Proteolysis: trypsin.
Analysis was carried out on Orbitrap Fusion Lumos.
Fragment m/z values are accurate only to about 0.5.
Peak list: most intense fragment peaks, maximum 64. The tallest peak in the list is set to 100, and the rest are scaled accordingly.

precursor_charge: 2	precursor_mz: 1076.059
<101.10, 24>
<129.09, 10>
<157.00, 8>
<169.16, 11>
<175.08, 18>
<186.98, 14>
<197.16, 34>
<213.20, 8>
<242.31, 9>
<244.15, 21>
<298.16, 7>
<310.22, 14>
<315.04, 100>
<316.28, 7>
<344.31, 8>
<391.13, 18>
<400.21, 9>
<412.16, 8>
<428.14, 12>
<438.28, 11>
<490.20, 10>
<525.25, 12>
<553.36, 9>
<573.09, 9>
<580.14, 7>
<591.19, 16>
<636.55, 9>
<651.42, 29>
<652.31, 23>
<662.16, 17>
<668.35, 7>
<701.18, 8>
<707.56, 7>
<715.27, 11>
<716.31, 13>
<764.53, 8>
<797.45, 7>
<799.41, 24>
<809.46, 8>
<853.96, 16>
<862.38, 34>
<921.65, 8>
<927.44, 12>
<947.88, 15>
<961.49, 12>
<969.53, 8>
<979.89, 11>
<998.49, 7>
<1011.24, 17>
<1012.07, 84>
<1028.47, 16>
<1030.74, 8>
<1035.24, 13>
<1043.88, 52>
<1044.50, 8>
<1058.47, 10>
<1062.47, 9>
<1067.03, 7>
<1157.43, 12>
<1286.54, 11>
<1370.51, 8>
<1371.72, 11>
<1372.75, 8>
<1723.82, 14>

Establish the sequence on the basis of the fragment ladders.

The precursor's neutral mass is 2150.103 Da, given m/z 1076.059 and charge 2+.

y series, C-terminal residue first, counted from water plus a proton (19.018):
y1 175.08: +156.06 = R
y3 391.13: +216.05 = a gap that could be D + T, or E + S
y4 490.20: +99.07 = V
y5 591.19: +100.99 = T
y6 662.16: +70.97 = A
y7 799.41: +137.25 = H
y8 927.44: +128.03 = K/Q
y9 1028.47: +101.03 = T
y10 1157.43: +128.96 = E
y11 1286.54: +129.11 = E
y? 1723.82: +437.28 = unidentified residues
The gap from the last y ion to the whole peptide (MH+) is 427.29, which corresponds to unidentified residues

b series (read from the N-terminus; start 1.007, a proton):
b? 186.98: +185.97 = a gap that could be W, or A + D, or E + G, or S + V
b? 315.04: +128.06 = K/Q
b? 428.14: +113.10 = L/I
b? 525.25: +97.11 = P

Across the two ladders, b 525.25 to the complement of y 1286.54: 340.33 = unidentified residues

The steps fix [185.97 Da](K/Q)LP[340.33 Da]EET(K/Q)HATV[216.05 Da]R, where a mass stands for residues that they leave open. L is written for L/I.

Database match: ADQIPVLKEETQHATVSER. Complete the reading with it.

185.97 = AD (calculated 186.064)
340.33 = VLK (calculated 340.247)
216.05 = SE (calculated 216.075)
Calculated mass 2150.097 Da; observed 2150.103 Da.

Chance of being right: 99%
Marked peaks:
175.08,y1
391.13,y3
490.20,y4
591.19,y5
662.16,y6
799.41,y7
927.44,y8
1028.47,y9
1157.43,y10
1286.54,y11
764.53,y13 2+
1723.82,y15
862.38,y15 2+
186.98,b2
315.04,b3
428.14,b4
525.25,b5
157.00,y1-H2O
298.16,b3-NH3
400.21,a4
1067.03,precursor-H2O 2+